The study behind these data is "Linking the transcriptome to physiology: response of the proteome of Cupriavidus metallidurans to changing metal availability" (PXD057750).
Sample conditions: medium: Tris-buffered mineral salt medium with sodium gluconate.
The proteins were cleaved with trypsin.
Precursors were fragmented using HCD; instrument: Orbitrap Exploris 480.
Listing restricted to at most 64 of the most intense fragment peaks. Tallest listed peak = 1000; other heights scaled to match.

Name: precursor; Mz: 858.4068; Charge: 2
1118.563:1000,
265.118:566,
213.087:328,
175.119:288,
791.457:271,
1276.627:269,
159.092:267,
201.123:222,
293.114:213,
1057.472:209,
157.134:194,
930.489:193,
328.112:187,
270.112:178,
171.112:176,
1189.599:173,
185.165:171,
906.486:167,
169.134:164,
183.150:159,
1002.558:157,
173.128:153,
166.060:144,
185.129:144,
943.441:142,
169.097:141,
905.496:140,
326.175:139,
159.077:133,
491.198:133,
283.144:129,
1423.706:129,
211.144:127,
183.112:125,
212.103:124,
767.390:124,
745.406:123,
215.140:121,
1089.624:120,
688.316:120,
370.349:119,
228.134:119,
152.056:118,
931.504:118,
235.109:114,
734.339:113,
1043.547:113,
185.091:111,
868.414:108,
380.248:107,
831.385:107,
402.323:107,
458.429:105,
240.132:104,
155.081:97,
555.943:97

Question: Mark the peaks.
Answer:
- y1, 175.119
- y6, 791.457
- y7, 906.486
- y9, 1118.563
- y10, 1189.599
- y11, 1276.627
- y12, 1423.706
- b2, 293.114
- a2, 265.118
- int PDD, 328.112
- W immonium, 159.092

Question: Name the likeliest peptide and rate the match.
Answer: EYFSAPDDVWAIFR
Chance of being right: 99%
Runners-up: none

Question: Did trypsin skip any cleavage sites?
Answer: No missed sites.